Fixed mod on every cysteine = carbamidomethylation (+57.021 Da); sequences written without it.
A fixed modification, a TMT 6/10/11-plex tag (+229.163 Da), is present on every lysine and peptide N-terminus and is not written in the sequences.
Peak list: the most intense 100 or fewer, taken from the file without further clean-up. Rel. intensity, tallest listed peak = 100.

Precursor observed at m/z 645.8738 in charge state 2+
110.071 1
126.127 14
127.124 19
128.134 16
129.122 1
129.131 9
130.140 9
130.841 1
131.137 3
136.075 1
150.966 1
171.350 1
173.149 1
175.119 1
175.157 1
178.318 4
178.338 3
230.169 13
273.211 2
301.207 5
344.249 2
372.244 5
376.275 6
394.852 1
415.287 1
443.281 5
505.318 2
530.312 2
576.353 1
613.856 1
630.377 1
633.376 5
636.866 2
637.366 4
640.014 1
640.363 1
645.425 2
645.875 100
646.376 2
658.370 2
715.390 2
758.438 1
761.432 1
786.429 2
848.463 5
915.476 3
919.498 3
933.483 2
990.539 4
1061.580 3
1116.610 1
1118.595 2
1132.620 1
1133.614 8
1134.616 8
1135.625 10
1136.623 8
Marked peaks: y1 +K 376.28; y2 +E 505.32; y3 +A 576.35; y4 +G 633.38; y5 +Q 761.43; y6 +S 848.46; y7 +A 919.50; y8 +A 990.54; b1 +A 301.21; b2 +A 372.24; b3 +A 443.28; b4 +S 530.31; b5 +Q 658.37; b6 +G 715.39; b7 +A 786.43; b8 +E 915.48; b5-H2O 640.36; a1 273.21; a2 344.25; a3 415.29; a5 630.38; a7 758.44; p-H2O++ 636.87; p-NH3++ 637.37; p++ 645.88; cleaved tag 230.17; reporter ion 126.13; reporter ion 127.12; reporter ion 128.13; reporter ion 129.13; reporter ion 130.14; reporter ion 131.14; p++ M+1 646.38
Candidate peptides: {"AAASQGAEK": "99%"}
Mods: only the fixed ones; Formula: C49[13C]8H97N13[15N]2O18; Calculated monoisotopic mass: 1289.7345 Da; Error: -1.1 ppm; Explained intensity: 81%; Backbone bonds with an ion: 8 of 8; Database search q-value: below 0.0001; Protein's organism: Homo sapiens; Stretches of unproven order: none

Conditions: Organism of origin: Homo sapiens. Recorded for this sample: material: cultured cells. Proteolysis: trypsin. MS2 spectra: HCD, acquired on Orbitrap Fusion Lumos.